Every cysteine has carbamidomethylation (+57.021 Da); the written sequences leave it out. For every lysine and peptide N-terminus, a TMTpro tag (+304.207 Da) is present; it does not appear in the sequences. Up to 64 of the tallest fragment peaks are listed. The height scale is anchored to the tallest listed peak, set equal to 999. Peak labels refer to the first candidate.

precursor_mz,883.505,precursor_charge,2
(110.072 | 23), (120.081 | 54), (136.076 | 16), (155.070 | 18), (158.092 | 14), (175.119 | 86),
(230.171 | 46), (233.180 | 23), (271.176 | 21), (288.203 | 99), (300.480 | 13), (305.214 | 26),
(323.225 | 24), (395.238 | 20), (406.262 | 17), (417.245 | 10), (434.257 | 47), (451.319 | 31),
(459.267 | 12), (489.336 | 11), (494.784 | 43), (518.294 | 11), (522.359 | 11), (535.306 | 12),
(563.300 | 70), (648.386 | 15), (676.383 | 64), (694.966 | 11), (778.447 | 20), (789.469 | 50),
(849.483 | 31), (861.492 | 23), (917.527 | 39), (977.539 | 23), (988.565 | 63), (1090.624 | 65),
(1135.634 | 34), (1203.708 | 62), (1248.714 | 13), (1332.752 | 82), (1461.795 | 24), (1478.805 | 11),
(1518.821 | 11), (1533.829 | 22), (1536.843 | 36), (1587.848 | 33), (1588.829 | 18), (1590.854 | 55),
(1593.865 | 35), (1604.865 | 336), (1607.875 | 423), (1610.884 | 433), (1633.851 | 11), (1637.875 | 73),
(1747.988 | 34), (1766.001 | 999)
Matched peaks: 175.119 y1, 288.203 y2, 417.245 y3, 518.294 y4, 778.447 y6, 849.483 y7, 977.539 y8, 1090.624 y9, 1203.708 y10, 1332.752 y11, 434.257 b1, 563.300 b2, 676.383 b3, 789.469 b4, 917.527 b5, 988.565 b6, 1135.634 b7, 1248.714 b8, 1478.805 b10, 158.092 y1-NH3, 271.176 y2-NH3, 406.262 a1, 535.306 a2, 648.386 a3, 1766.001 prec, 120.081 imm F, 305.214 cleaved tag
Putative peptide: EEIIQAFITELR
Conf.: almost certain
Chemical formula: C74[13C]7H133N17[15N]2O24; Explained intensity: 52%; Cleavages seen: 11 of 11; Species: Python bivittatus

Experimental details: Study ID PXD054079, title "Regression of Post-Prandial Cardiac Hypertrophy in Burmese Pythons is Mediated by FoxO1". Source organism: Python bivittatus. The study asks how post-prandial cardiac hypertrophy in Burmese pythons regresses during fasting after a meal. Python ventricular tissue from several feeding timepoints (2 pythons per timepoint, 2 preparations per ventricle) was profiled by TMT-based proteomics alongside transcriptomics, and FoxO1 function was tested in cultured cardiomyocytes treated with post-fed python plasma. Sample details: material: heart ventricle tissue; mixed: pooled feeding timepoints (TMT multiplex). Proteins were digested with trypsin. The instrument in this experiment was Q Exactive HF-X. Charge deconvolution was applied to those fragments whose charge was readable.